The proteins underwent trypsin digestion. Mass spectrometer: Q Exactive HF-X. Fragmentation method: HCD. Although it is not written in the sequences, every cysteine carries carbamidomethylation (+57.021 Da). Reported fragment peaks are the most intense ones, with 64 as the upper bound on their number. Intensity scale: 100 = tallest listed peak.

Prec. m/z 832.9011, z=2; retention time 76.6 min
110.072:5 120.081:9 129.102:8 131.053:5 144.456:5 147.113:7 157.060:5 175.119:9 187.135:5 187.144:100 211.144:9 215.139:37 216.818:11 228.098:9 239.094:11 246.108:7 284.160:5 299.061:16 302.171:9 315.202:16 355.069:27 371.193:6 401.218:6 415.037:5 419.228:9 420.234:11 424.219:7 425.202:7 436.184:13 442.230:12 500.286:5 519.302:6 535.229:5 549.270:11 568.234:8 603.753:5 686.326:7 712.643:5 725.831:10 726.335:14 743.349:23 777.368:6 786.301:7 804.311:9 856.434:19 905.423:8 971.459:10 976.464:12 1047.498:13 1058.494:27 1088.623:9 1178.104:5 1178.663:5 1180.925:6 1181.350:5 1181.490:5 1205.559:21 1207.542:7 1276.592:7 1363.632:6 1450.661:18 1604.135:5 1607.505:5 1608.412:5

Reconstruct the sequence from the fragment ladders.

Precursor: m/z 832.9011; charge: 2+; neutral mass: 1663.788 Da.

y series from the C-terminal end, starting value H2O + H+ (19.018):
y1 147.113: +128.095 = K
y3 436.184: +289.071 = a gap that could be C(+57.02) + E
y4 549.270: +113.086 = L/I
y5 686.326: +137.056 = H
y6 743.349: +57.023 = G
y7 856.434: +113.085 = L/I
y8 971.459: +115.025 = D
y9 1058.494: +87.035 = S
y10 1205.559: +147.065 = F
y11 1276.592: +71.033 = A
y12 1363.632: +87.040 = S
y13 1450.661: +87.029 = S
From the last y ion to the intact peptide (MH+): 214.13 = a gap that could be L/I + T

b ladder, starting at 1.007 for a proton, read from the N-terminus:
b2 215.139: +214.132 = a gap that could be L/I + T
b3 302.171: +87.032 = S

That gives [214.132]SSAFSDLGHL[289.071]K; these steps do not settle the rest. L is written for L/I.

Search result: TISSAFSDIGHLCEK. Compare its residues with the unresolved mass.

- TI: calculated 214.132, observed 214.132
- C(cam)E: calculated 289.073, observed 289.071
Whole peptide: calculated 1663.788 Da, measured 1663.788.

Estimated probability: 99%
Peak annotations: 110.07 = imm. H, 120.08 = imm. F, 129.10 = y1-H2O, 147.11 = y1, 187.14 = a2, 215.14 = b2, 228.10 = internal SSA-H2O, 246.11 = internal SSA, 284.16 = b3-H2O, 302.17 = b3, 371.19 = b4-H2O, 436.18 = y3, 442.23 = b5-H2O, 549.27 = y4, 686.33 = y5, 725.83 = y13(2+), 726.34 = y13(2+) iso1, 743.35 = y6, 856.43 = y7, 971.46 = y8, 1058.49 = y9, 1205.56 = y10, 1276.59 = y11, 1363.63 = y12, 1450.66 = y13